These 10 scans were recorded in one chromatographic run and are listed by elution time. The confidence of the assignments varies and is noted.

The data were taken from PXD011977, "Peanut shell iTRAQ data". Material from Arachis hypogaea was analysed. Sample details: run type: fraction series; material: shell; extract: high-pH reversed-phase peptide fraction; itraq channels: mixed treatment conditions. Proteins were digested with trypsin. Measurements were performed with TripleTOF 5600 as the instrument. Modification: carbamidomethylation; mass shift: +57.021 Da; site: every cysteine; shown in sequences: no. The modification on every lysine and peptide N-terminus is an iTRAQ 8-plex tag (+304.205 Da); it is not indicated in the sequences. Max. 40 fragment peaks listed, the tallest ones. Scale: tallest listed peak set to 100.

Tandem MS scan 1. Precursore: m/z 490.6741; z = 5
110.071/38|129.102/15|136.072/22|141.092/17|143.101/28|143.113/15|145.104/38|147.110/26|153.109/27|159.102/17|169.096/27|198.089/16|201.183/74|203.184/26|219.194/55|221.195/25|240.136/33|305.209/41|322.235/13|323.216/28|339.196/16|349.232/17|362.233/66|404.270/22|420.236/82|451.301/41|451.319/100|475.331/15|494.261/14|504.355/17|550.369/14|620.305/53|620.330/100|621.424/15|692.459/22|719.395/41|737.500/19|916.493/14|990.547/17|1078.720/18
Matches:
1. DAEVAGSAAAGSGAPAAVAAVK, good
Monoisotopic mass: 2448.3434 Da | Matched intensity: 31% | Protein: UspA domain-containing protein (Ahy_B08g092864, A0A444Y4T5) | Position in protein: 211-232 | Taxon: Arachis hypogaea
Marked peaks: internal-APA at 240.136 | b1 at 420.236 | y1 at 451.319 | b3 at 620.330 | y3 at 621.424 | y4 at 692.459 | b4 at 719.395

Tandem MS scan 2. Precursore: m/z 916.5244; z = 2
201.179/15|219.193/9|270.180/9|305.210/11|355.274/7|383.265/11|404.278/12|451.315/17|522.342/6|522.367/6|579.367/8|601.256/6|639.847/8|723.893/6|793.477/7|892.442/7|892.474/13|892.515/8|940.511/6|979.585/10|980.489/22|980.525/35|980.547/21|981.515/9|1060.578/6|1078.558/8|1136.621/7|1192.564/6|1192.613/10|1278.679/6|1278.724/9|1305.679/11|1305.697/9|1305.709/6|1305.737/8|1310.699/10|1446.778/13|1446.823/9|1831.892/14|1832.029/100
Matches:
1. LGQAEHALADAK, good
Monoisotopic mass: 1831.0413 Da | Matched intensity: 9% | Protein: Serine/threonine-protein kinase BSK1-like TPR repeats domain-containing protein (Ahy_A06g027528, A0A445CNZ8) | Position in protein: 378-389 | Taxon: Arachis hypogaea
Marked peaks: tag ion at 305.210 | y1 at 451.315 | b6 at 940.511 | b10 at 1310.699

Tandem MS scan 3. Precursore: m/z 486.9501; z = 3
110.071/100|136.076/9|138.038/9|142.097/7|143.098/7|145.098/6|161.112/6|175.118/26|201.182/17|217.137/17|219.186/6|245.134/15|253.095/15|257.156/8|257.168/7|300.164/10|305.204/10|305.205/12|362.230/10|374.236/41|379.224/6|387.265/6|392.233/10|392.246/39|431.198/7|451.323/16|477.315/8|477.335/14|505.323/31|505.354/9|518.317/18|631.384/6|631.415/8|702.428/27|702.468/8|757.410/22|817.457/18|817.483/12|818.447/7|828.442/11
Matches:
1. SLHDAIMIVR, firm
Monoisotopic mass: 1457.8331 Da | Matched intensity: 53%
Marked peaks: imm(H) at 110.071 | y1 at 175.118 | y2-NH3 at 257.156 | y3 at 387.265 | b1 at 392.246 | a2 at 477.335 | b2 at 505.323 | y4 at 518.317 | y5 at 631.384 | y6 at 702.428 | b4 at 757.410 | y7 at 817.457 | b5 at 828.442

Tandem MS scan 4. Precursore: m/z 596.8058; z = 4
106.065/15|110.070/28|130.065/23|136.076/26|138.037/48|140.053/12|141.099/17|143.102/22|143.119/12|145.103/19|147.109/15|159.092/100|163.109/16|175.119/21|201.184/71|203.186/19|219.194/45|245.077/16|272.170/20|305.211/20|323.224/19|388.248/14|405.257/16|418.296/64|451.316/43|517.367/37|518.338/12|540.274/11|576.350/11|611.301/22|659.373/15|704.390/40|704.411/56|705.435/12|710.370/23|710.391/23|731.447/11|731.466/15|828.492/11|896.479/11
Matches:
1. LVVDEAVNDDNSVVAMHPR, firm
Monoisotopic mass: 2383.2109 Da | Matched intensity: 26% | Protein: Cell division cycle protein 48 (Ahy_B03g068556, A0A445AAD7) | Position in protein: 31-49 | Taxon: Arachis hypogaea
Marked peaks: imm(H) at 110.070 | y1 at 175.119 | y2 at 272.170 | tag ion at 305.211 | b1 at 418.296 | b2 at 517.367 | y4 at 540.274 | y5 at 611.301 | y6 at 710.370 | b4 at 731.466 | y8 at 896.479

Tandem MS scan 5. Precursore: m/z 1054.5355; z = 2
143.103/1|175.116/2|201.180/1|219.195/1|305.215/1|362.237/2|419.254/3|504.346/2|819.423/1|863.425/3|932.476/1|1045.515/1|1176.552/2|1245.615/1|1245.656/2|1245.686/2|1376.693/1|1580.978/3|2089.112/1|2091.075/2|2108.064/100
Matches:
1. GGIGCNPSELSVSELER, good
Monoisotopic mass: 2107.0522 Da | Matched intensity: 13% | Protein: Glutamate dehydrogenase (GDH1, A0A142F3D2) | Position in protein: 103-119 | Taxon: Arachis hypogaea
Marked peaks: y1 at 175.116 | b1 at 362.237 | b2 at 419.254 | a3 at 504.346 | y7 at 819.423 | b6 at 863.425 | precursor-H2O++ at 1045.515 | b9 at 1176.552 | y11 at 1245.615 | b11 at 1376.693

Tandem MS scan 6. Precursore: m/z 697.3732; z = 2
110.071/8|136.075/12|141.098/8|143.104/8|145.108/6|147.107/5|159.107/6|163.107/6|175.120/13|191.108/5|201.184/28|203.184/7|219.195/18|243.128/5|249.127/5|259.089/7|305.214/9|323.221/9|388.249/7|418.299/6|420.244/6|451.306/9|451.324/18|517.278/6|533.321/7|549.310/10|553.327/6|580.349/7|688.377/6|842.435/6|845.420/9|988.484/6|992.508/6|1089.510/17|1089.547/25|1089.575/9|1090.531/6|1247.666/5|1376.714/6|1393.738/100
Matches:
1. TFYEFLNR, firm
Monoisotopic mass: 1392.7345 Da | Matched intensity: 39%
Marked peaks: imm(Y) at 136.075 | y1 at 175.120 | tag ion at 305.214 | y4 at 549.310 | b2 at 553.327 | precursor-H2O++ at 688.377 | b4 at 845.420 | y7 at 988.484 | b5 at 992.508 | precursor at 1393.738

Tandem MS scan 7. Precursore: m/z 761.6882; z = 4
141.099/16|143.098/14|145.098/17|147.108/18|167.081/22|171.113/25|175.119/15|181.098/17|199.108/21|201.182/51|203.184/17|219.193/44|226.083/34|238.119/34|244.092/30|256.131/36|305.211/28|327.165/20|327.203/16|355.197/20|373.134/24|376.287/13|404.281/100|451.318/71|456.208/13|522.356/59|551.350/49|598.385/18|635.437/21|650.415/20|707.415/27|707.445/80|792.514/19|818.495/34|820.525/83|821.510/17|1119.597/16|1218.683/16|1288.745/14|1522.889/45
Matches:
1. VFVGLPTTGGPAPSAVPTPTGAELAK, good
Monoisotopic mass: 3042.7215 Da | Matched intensity: 62% | Protein: Mitochondrial phosphate carrier protein (Ahy_B06g084556, A0A444YS77) | Position in protein: 370-395 | Taxon: Arachis hypogaea
Marked peaks: internal-GL at 171.113 | internal-PT-H2O at 181.098 | internal-PT at 199.108 | internal-APS-H2O at 238.119 | internal-APS at 256.131 | tag ion at 305.211 | internal-APSA at 327.165 | internal-PSAV at 355.197 | a1 at 376.287 | b1 at 404.281 | y1 at 451.318 | internal-PTGAE at 456.208 | y2 at 522.356 | b2 at 551.350 | y3 at 635.437 | b3 at 650.415 | b4 at 707.445 | y5-NH3 at 818.495 | b5 at 820.525 | y10 at 1288.745

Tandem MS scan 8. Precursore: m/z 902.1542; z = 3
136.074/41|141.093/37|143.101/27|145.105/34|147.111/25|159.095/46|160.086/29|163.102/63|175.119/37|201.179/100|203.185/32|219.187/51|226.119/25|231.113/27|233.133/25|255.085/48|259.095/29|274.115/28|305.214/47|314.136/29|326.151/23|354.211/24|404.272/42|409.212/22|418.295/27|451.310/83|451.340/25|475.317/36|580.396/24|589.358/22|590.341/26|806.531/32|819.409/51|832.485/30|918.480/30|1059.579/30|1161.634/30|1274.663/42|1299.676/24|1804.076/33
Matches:
1. ILDSSGSQLSLPQGVVPSEMISR, tentative
Marked peaks: y1 at 175.119 | tag ion at 305.214 | b1 at 418.295 | y7 at 819.409 | y8 at 918.480 | y12 at 1299.676

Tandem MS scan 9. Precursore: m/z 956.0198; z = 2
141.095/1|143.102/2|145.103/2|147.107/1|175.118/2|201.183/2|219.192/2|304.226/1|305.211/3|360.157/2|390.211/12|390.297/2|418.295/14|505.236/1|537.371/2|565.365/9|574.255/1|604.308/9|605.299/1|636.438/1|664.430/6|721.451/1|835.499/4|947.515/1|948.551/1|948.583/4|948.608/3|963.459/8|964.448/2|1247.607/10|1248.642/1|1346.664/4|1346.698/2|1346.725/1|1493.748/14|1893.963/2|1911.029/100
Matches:
1. LFVGNLPFDVDSQR, firm
Monoisotopic mass: 1910.0205 Da | Matched intensity: 90% | Protein: RRM domain-containing protein (Ahy_B01g054087, A0A445AT93) | Position in protein: 139-152 | Taxon: Arachis hypogaea
Marked peaks: y1 at 175.118 | tag ion at 305.211 | internal-PFD at 360.157 | y3 at 390.211 | a1 at 390.297 | b1 at 418.295 | y4 at 505.236 | a2 at 537.371 | b2 at 565.365 | internal-PFDVD at 574.255 | y5 at 604.308 | a3 at 636.438 | b3 at 664.430 | b4 at 721.451 | b5 at 835.499 | precursor-NH3++ at 947.515 | b6 at 948.583 | y8 at 963.459 | y11 at 1247.607 | y12 at 1346.664 | y13 at 1493.748 | precursor at 1911.029

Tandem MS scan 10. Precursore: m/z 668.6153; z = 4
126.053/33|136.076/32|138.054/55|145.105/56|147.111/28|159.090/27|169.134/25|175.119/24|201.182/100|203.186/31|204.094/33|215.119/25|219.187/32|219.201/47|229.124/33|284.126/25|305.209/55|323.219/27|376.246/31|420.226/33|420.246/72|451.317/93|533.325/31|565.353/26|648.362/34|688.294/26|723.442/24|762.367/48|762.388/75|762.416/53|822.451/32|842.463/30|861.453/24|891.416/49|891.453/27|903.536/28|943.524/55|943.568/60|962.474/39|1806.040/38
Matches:
1. AAGEEVQEVDIISAIEFDK, good
Monoisotopic mass: 2670.4214 Da | Matched intensity: 19%
Marked peaks: tag ion at 305.209 | b1 at 376.246 | y1 at 451.317 | b5 at 762.388 | y4 at 842.463 | b6 at 861.453